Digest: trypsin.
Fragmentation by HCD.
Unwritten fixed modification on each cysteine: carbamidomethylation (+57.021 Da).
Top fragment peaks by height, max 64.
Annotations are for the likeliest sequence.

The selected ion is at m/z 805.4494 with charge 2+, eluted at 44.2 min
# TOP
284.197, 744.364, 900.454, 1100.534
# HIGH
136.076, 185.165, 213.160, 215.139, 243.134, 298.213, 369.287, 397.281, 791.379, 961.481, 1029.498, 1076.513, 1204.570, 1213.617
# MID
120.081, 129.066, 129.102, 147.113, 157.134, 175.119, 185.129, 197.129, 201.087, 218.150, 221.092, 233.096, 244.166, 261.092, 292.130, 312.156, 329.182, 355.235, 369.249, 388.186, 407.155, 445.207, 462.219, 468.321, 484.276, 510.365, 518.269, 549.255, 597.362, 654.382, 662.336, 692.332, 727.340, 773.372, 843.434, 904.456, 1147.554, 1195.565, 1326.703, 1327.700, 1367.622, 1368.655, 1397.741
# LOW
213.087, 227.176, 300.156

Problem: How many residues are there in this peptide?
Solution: 15 amino acid residues.

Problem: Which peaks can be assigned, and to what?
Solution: 175.119 -> y1, 518.269 -> y4, 744.364 -> y6, 843.434 -> y7, 900.454 -> y8, 1029.498 -> y9, 1100.534 -> y10, 1213.617 -> y11, 1326.703 -> y12, 1397.741 -> y13, 213.160 -> b2, 284.197 -> b3, 397.281 -> b4, 510.365 -> b5, 727.340 -> y6-NH3, 185.165 -> a2, 369.287 -> a4, 157.134 -> int(IA-CO), 185.129 -> int(IA), 197.129 -> int(VP), 201.087 -> int(AE), 227.176 -> int(II), 298.213 -> int(IAI), 369.249 -> int(AIIA), 1327.700 -> y12 iso1

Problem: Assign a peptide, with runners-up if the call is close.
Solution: VIAIIAEGVPENQTR
Assignment confidence: 99%
Other possibilities: none close
Likely co-fragmented peptide: EIYGADGIELSDEAK (2+), giving 147.113 -> y1, 218.150 -> y2, 243.134 -> b2, 462.219 -> y4, 549.255 -> y5, 662.336 -> y6, 791.379 -> y7, 961.481 -> y9, 1076.513 -> y10, 1147.554 -> y11, 1204.570 -> y12